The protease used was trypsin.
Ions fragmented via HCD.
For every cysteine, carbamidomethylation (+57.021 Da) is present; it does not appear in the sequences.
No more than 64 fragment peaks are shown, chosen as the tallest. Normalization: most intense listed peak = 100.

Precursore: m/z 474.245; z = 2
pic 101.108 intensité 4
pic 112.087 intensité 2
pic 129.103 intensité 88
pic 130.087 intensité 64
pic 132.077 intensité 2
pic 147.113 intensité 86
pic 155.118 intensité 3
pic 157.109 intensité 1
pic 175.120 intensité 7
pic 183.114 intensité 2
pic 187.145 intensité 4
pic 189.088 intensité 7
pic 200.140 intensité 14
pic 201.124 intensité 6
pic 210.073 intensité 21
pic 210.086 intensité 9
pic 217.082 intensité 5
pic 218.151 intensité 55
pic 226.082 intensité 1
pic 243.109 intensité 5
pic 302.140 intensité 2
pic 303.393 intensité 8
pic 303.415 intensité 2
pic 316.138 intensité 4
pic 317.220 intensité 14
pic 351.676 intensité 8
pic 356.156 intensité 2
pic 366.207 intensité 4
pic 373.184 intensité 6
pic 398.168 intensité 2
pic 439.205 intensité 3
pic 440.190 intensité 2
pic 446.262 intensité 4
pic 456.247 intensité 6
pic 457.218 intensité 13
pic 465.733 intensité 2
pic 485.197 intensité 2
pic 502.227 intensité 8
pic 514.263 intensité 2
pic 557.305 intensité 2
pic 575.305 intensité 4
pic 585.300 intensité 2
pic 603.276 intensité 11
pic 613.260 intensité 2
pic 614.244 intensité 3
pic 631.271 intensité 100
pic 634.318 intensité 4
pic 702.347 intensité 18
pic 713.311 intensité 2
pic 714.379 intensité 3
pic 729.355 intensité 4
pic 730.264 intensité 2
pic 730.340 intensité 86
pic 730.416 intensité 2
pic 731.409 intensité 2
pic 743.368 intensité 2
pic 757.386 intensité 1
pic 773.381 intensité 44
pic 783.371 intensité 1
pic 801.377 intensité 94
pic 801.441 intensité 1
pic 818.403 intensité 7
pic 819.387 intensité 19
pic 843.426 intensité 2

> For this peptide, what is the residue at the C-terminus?
Lysine, symbol K.

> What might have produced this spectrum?
SEREEVAK
Reliability: 99%
Competing matches: -

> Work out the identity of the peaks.
101.108 = Imm-K; 112.087 = Imm-R-NH3; 129.103 = y1-H2O; 130.087 = y1-NH3; 147.113 = y1; 189.088 = a2; 200.140 = y2-H2O; 201.124 = y2-NH3; 217.082 = b2; 218.151 = y2; 316.138 = b5++; 317.220 = y3; 356.156 = b3-NH3; 366.207 = y6++; 373.184 = b3; 446.262 = y4; 465.733 = parent-NH3++; 485.197 = b4-NH3; 502.227 = b4; 514.263 = int. REEV; 575.305 = y5; 603.276 = a5; 613.260 = b5-H2O; 614.244 = b5-NH3; 631.271 = b5; 702.347 = a6; 713.311 = b6-NH3; 714.379 = y6-NH3; 730.340 = b6; 731.409 = y6; 773.381 = a7; 783.371 = b7-H2O; 801.377 = b7; 843.426 = y7-NH3

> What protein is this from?
Medium-chain acyl-CoA ligase ACSF2, mitochondrial (Acsf2, Q9VMR6), residues 215 to 222.

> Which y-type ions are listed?
y1, y2, y3, y4, y5 and y6.